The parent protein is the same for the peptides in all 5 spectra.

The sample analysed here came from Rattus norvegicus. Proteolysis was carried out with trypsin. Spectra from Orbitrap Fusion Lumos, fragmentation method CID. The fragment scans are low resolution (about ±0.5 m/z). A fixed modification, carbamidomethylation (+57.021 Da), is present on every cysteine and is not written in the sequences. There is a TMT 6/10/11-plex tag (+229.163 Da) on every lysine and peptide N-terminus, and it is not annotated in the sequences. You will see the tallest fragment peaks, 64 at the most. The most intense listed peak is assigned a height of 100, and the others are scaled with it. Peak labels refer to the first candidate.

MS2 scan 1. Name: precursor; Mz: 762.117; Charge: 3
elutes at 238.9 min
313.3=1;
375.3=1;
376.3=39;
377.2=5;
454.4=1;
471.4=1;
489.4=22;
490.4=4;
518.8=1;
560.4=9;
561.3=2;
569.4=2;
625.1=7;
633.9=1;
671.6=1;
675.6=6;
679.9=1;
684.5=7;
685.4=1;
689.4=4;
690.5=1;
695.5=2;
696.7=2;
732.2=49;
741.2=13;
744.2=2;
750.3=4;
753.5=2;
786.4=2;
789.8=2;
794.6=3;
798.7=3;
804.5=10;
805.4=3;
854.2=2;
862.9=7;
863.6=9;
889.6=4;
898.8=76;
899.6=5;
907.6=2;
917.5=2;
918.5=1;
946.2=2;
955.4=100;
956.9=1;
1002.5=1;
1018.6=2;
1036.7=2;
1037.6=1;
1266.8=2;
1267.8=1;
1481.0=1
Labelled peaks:
  376.3 y1 +K
  489.4 y2 +I
  560.4 y3 +A
  804.5 y5 +DE
  794.6 b6
  907.6 b7 +L
  1036.7 b8 +E
  1266.8 b10 +TE
  684.5 b11^2+ +T
  741.2 b12^2+ +L
  798.7 b13^2+ +D
  862.9 b14^2+ +E
  898.8 b15^2+ +A
  955.4 b16^2+ +I
  675.6 b11-H2O^2+
  732.2 b12-H2O^2+
  854.2 b14-H2O^2+
  946.2 b16-H2O^2+
  377.2 y1 13C
  490.4 y2 13C
  561.3 y3 13C
  805.4 y5 13C
  1037.6 b8 13C
  1267.8 b10 13C
Call: GPVLVVLETETLDEAIK
How sure: secure, 99%
Other contenders: nothing close

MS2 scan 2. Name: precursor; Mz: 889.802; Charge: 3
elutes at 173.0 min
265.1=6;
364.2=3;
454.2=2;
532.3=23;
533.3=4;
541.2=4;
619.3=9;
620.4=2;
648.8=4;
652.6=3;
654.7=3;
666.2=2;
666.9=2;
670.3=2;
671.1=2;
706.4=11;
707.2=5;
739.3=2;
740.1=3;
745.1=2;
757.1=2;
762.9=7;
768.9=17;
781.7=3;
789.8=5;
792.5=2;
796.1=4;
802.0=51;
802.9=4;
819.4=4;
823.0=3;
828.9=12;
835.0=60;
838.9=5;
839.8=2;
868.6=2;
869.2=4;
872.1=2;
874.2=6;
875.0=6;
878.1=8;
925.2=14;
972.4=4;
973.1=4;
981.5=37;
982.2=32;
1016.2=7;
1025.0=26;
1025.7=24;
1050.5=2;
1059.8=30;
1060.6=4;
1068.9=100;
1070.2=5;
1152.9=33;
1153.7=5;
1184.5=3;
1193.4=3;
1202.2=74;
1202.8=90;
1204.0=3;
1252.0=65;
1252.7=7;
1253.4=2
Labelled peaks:
  265.1 y2 +VM[Oxidation]
  364.2 y3 +V
  532.3 y5 +PA
  619.3 y6 +S
  706.4 y7 +S
  819.4 y8 +L
  652.6 b7^2+
  781.7 b9^2+ +EE
  838.9 b10^2+ +D
  925.2 b12^2+ +AT
  981.5 b13^2+ +L
  1025.0 b14^2+ +S
  1068.9 b15^2+ +S
  1152.9 b17^2+ +PA
  1202.2 b18^2+ +V
  1252.0 b19^2+ +V
  1059.8 b15-H2O^2+
  533.3 y5 13C
  620.4 y6 13C
  707.2 y7 13C
Call: TITSQWKEEDATLSSPAVVM[Oxidation]
How sure: secure, 99%
Other contenders: nothing close

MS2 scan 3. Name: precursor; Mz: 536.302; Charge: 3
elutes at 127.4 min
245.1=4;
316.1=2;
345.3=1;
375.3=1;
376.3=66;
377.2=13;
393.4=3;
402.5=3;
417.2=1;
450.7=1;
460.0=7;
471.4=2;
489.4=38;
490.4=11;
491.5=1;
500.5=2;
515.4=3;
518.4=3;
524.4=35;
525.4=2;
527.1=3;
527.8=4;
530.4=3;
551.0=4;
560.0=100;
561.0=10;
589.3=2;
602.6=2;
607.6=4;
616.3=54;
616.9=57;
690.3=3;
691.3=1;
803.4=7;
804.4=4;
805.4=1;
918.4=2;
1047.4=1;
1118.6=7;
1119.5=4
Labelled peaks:
  376.3 y1 +K
  489.4 y2 +I
  245.1 y2^2+
  589.3 b3 +ETE
  690.3 b4 +T
  803.4 b5 +L
  918.4 b6 +D
  1047.4 b7 +E
  524.4 b7^2+
  1118.6 b8 +A
  560.0 b8^2+
  616.3 b9^2+ +I
  515.4 b7-H2O^2+
  551.0 b8-H2O^2+
  530.4 parent-H2O^3+
  377.2 y1 13C
  490.4 y2 13C
  691.3 b4 13C
  1119.5 b8 13C
Call: ETETLDEAIK
How sure: secure, 99%
Other contenders: nothing close

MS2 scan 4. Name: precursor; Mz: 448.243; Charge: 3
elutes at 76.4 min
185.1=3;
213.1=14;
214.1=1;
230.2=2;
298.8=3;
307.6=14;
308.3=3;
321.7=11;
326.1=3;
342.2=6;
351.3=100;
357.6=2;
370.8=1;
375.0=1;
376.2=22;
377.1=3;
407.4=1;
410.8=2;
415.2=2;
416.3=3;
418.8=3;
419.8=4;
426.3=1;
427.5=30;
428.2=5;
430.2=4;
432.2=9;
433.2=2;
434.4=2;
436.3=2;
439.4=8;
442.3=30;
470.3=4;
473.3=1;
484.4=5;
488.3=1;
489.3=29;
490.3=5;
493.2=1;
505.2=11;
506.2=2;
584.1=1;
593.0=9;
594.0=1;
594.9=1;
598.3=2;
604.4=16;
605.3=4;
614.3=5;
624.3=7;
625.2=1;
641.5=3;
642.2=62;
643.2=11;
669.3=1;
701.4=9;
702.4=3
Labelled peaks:
  376.2 y1 +K
  489.3 y2 +I
  604.4 y3 +D
  701.4 y4 +P
  351.3 y4^2+
  419.8 y5^2+ +H
  505.2 b2 +CD
  642.2 b3 +H
  321.7 b3^2+
  427.5 b5^2+ +PD
  484.4 b6^2+ +I
  624.3 b3-H2O
  614.3 a3
  442.3 parent-H2O^3+
  377.1 y1 13C
  490.3 y2 13C
  506.2 b2 13C
  605.3 y3 13C
  625.2 b3-H2O 13C
  643.2 b3 13C
  702.4 y4 13C
Call: CDHPDIK
How sure: secure, 99%
Other contenders: nothing close

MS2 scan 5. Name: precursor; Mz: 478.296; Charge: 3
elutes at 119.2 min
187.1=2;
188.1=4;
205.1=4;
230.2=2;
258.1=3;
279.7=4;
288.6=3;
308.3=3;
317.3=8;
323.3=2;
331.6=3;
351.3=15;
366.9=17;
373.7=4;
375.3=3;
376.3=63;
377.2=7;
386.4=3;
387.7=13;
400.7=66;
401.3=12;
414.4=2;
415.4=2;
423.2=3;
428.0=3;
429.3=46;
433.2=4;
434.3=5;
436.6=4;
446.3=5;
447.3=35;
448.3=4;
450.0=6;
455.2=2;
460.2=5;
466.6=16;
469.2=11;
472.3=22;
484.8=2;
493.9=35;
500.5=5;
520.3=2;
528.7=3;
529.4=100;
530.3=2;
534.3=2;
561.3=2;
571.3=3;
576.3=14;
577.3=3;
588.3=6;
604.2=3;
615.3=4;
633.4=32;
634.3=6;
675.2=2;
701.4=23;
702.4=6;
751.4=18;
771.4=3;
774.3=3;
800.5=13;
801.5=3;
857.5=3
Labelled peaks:
  376.3 y1 +K
  447.3 y2 +A
  576.3 y3 +E
  633.4 y4 +G
  366.9 y5^2+ +V
  588.3 b4
  701.4 b5 +L
  351.3 b5^2+
  800.5 b6 +V
  400.7 b6^2+
  857.5 b7 +G
  493.9 b8^2+ +E
  529.4 b9^2+ +A
  615.3 y4-H2O
  429.3 b7^2+ or y2-H2O
  472.3 parent-H2O^3+
  377.2 y1 13C
  448.3 y2 13C
  577.3 y3 13C
  634.3 y4 13C
  702.4 b5 13C
  801.5 b6 13C
Call: STAVLVGEAK
How sure: secure, 99%
Other contenders: nothing close

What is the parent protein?
Methylmalonate-semialdehyde/malonate-semialdehyde dehydrogenase [acylating], mitochondrial (Aldh6a1, Q02253).

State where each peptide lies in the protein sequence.
CDHPDIK (249-255), STAVLVGEAK (321-330), GPVLVVLETETLDEAIK (420-436), ETETLDEAIK (427-436), TITSQWKEEDATLSSPAVVM (511-530).

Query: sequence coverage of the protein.
Residues covered: 54; residues in the protein: 535; coverage: 10%.